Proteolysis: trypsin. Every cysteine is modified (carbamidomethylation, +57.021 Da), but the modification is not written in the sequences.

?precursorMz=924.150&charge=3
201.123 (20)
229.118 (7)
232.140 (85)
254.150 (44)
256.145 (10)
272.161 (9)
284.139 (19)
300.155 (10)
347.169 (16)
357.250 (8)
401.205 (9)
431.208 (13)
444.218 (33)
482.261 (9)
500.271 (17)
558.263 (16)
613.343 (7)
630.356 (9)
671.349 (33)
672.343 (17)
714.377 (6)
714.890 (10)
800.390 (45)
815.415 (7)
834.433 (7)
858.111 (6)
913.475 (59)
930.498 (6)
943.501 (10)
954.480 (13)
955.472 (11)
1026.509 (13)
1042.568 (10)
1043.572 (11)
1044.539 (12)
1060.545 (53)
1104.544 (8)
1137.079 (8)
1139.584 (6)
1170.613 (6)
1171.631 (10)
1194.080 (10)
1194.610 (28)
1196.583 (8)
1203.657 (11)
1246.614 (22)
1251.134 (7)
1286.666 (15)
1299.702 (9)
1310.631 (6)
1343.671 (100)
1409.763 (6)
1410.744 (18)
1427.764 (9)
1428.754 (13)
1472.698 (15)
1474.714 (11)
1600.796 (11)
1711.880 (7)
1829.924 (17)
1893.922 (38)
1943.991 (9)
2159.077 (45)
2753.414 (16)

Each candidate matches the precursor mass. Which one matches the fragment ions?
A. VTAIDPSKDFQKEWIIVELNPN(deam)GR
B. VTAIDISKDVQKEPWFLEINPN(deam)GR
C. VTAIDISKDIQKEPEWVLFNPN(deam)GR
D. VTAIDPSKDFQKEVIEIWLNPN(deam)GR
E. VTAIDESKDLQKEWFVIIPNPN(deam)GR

Choose B, VTAIDISKDVQKEPWFLEINPN(deam)GR. Ion matches (b and y): 9 for A, 21 for B, 9 for C, 8 for D and 7 for E.

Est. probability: 0.99
Peak identities: 232.140 is y2; 347.169 is y3; 444.218 is y4; 558.263 is y5; 671.349 is y6; 800.390 is y7; 913.475 is y8; 1060.545 is y9; 1246.614 is y10; 1343.671 is y11; 672.343 is y11++; 1472.698 is y12; 1600.796 is y13; 201.123 is b2; 272.161 is b3; 500.271 is b5; 943.501 is b9; 1042.568 is b10; 1170.613 is b11; 1427.764 is b13; 714.377 is b13++; 254.150 is b3-H2O; 482.261 is b5-H2O; 1409.763 is b13-H2O; 1410.744 is b13-NH3; 1203.657 is b21-H2O++; 229.118 is internal-ID; 256.145 is internal-PW-CO; 284.139 is internal-PW; 300.155 is internal-AID; 401.205 is internal-TAID; 431.208 is internal-PWF; 1043.572 is b10 isotope